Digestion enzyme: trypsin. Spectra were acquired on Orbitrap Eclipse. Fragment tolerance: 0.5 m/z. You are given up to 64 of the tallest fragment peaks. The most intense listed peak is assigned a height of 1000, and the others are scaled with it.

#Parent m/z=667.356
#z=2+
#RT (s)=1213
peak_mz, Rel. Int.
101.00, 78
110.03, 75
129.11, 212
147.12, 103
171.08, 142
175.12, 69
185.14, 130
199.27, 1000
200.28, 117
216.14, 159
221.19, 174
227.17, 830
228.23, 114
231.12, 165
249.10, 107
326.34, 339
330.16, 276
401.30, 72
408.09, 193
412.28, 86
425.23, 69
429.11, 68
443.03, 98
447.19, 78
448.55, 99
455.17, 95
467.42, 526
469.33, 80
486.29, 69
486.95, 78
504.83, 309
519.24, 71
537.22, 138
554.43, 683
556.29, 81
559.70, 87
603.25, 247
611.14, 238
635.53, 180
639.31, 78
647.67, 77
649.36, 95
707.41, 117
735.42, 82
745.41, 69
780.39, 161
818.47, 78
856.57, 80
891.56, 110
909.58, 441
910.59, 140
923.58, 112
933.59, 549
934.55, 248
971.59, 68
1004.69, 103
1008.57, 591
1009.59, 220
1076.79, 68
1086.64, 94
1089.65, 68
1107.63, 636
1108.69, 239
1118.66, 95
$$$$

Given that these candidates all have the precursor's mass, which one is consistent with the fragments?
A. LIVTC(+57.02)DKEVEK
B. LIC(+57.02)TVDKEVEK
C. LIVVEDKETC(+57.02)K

Selected: C, LIVVEDKETC(+57.02)K. Totals of matched b and y ions: 8 for A, 5 for B and 14 for C.

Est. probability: 99%
Peak identities:
  199.27 a2
  227.17 b2
  554.43 b5
  1107.63 y9
  1008.57 y8
  909.58 y7
  326.34 b3
  504.83 y8++
  1108.69 y9 isotope
  611.14 y10++
  129.11 y1-H2O
  780.39 y6
  910.59 y7 isotope
  537.22 y4
  147.12 y1
  519.24 y4-H2O
  1089.65 y9-H2O